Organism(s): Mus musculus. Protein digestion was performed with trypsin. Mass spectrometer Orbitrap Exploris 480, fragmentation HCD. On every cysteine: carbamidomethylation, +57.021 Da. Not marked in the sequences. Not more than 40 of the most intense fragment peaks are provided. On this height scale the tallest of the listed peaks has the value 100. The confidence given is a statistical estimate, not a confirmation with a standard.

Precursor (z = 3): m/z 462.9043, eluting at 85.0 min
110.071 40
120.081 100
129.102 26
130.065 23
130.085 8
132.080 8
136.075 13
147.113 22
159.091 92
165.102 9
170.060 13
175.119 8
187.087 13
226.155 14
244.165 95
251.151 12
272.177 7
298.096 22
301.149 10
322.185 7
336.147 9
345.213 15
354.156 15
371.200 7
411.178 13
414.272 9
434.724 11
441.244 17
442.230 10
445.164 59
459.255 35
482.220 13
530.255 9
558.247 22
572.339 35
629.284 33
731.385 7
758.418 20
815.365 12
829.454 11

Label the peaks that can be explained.
mz,ion
147.113,y1
244.165,y2
345.213,y3
459.255,y4
572.339,y5
758.418,y6
829.454,y7
445.164,b3
558.247,b4
629.284,b5
815.365,b6
129.102,y1-18
130.085,y1-17
226.155,y2-18
441.244,y4-18
442.230,y4-17
371.200,y6-17^2
530.255,a4
251.151,internal HL
298.096,internal CH
322.185,internal HLA
411.178,internal CHL
482.220,internal CHLA
110.071,imm H
120.081,imm F
159.091,imm W

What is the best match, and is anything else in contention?
* FCHLAWINTPK | 99%

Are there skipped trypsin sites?
Count: 0.

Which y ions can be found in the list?
y1, y2, y3, y4, y5, y6 and y7.

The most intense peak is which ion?
Peak m/z 120.081 -> imm F: the immonium ion of phenylalanine.

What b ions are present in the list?
b3, b4, b5 and b6.